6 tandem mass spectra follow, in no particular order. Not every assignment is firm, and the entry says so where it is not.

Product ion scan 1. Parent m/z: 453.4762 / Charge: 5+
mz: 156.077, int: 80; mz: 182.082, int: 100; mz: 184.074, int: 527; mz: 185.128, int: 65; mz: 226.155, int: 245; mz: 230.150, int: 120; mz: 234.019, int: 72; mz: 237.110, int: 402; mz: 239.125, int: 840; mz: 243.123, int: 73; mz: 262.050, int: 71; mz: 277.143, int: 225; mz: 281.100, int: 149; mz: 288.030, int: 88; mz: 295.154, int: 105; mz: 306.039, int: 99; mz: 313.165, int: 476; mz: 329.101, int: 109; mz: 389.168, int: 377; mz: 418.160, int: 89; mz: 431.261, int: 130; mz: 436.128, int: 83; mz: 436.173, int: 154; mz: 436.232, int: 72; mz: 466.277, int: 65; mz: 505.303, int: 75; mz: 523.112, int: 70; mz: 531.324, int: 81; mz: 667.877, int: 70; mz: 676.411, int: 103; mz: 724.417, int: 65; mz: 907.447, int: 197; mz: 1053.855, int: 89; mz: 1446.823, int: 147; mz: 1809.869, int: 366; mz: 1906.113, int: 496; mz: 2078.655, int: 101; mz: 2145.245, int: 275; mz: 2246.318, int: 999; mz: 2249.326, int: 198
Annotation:
mz,ion
182.082,y1
230.150,b2
466.277,y3
676.411,y5
1906.113,y14
Best hit: KTKKQQRKERLYPLRKY, 85%
Mass error: +0.4 ppm | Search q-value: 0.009 | Protein: Large ribosomal subunit protein uL29 (RPL35, P42766) | Organism: Homo sapiens

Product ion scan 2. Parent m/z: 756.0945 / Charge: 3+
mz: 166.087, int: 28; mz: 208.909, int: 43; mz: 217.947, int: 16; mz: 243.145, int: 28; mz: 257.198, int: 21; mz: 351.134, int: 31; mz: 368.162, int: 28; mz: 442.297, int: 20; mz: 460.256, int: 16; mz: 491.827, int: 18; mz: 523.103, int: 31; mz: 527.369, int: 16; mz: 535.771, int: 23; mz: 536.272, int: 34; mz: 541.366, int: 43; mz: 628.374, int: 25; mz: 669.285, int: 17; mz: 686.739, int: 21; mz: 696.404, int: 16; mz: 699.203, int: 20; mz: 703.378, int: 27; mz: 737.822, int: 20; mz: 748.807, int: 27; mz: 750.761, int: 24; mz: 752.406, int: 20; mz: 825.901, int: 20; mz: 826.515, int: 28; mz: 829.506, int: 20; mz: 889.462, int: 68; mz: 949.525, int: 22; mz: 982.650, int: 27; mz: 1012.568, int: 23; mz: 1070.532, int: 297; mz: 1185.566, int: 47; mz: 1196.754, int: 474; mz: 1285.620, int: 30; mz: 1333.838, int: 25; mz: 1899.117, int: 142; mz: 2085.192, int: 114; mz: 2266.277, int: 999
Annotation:
mz,ion
243.145,b3
257.198,internal KK
368.162,y2
442.297,b9 2+
460.256,internal PFSK
491.827,b10 2+
535.771,y8 2+
541.366,b11 2+
703.378,internal PFSKKD
982.650,b10
1012.568,y17 2+
1070.532,y8
1185.566,y9
1196.754,b12
1899.117,b18
2085.192,b19
2266.277,parent
Best hit: GGKKGAKKKVVDPFSKKDWY, 90%
Mass error: -0.8 ppm | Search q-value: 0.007 | Protein: Small ribosomal subunit protein eS1 (RPS3A, P61247) | Organism: Homo sapiens

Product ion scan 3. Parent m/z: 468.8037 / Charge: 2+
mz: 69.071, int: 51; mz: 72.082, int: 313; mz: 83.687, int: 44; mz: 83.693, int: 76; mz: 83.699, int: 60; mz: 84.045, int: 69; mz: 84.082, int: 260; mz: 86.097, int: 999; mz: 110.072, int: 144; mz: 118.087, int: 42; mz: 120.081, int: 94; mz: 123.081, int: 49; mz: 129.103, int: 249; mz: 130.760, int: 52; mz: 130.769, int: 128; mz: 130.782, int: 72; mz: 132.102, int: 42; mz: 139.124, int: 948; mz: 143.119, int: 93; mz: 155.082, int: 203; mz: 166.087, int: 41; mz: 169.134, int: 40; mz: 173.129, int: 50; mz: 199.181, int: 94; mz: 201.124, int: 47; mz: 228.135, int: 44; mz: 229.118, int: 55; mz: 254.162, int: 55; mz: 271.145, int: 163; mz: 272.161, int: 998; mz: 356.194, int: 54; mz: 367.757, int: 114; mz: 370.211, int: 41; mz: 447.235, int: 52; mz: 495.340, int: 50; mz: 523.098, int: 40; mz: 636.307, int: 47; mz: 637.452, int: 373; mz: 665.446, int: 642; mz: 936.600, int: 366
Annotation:
mz,ion
72.082,imm V
84.082,imm K-NH3
86.097,imm L/I
118.087,y1
155.082,internal PG
254.162,b2
272.161,y3
495.340,b4
637.452,a6
665.446,b6
936.600,parent
Best hit: RPKIGLPGV, 60%

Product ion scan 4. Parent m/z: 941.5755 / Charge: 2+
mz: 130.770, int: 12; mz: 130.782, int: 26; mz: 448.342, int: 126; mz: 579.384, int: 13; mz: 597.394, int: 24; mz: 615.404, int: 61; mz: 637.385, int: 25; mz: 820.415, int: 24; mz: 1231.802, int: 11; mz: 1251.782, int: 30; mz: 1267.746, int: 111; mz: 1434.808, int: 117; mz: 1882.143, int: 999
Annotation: no assignments
Best hit: unassigned

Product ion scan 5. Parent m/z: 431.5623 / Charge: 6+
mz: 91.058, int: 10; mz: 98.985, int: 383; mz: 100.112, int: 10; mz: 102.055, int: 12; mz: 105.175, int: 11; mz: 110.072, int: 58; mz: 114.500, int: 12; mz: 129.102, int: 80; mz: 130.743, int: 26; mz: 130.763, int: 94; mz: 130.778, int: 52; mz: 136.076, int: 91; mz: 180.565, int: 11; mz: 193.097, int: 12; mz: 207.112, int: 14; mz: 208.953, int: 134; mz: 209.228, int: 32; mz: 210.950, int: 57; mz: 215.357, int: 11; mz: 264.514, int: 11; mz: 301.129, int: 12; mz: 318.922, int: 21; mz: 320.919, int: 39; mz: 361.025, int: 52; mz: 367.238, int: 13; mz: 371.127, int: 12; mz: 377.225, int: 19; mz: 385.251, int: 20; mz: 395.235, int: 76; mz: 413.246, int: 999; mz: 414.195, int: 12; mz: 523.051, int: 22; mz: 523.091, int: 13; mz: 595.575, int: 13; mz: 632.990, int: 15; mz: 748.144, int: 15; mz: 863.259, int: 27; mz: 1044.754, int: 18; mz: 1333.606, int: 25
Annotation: no assignments
Best hit: unidentified

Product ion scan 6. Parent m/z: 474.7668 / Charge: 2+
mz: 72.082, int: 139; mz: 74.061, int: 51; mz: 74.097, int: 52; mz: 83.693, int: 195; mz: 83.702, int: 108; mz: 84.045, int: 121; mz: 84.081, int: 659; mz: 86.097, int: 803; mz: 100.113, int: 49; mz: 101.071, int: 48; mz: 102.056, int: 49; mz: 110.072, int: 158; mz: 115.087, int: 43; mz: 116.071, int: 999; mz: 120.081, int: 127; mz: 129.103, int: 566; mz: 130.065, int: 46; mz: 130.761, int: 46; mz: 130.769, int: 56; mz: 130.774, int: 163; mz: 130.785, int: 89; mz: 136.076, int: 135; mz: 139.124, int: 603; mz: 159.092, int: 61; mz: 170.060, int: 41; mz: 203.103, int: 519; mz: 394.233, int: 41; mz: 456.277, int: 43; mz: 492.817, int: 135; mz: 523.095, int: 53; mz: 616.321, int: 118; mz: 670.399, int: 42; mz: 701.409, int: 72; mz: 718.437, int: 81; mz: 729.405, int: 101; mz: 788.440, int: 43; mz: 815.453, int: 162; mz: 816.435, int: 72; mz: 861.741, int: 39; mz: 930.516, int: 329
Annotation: no assignments
Best hit: unidentified

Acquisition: Taxonomy: Homo sapiens. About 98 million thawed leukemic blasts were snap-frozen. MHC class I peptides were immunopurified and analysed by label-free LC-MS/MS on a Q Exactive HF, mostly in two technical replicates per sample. Protease: none. MS instrument: Q Exactive HF.